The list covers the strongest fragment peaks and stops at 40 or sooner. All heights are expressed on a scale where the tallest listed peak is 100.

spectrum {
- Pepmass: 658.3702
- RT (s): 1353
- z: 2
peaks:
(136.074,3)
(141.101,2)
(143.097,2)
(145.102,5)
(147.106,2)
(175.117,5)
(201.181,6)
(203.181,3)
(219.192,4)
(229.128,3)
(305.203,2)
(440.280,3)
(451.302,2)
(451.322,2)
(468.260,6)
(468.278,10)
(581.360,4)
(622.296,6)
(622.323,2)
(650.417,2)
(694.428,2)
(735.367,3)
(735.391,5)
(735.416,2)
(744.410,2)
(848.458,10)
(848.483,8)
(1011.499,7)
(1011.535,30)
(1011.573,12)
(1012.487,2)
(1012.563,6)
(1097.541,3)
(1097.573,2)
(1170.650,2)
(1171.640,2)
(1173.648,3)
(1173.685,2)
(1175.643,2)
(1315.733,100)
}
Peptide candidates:
#1 (+304.21)-YLLGTSMAR	99%
Mods: an iTRAQ 8-plex tag on the N-terminus
Formula: C51[13C]7H98N15[15N]O16S
Share of listed intensity explained: 53%
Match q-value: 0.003
Measured neutral mass: 1314.726 Da
Stretches of unproven order: G4-A8
Matched peaks: {"175.12": "y1", "622.30": "y6", "735.39": "y7", "848.46": "y8", "468.28": "b1", "581.36": "b2", "229.13": "y2-17", "440.28": "a1", "1315.73": "prec", "136.07": "imm. Y"}

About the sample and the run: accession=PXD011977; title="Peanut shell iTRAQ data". The sample comes from Arachis hypogaea. Protein cleavage by trypsin. Data acquired on TripleTOF 5600.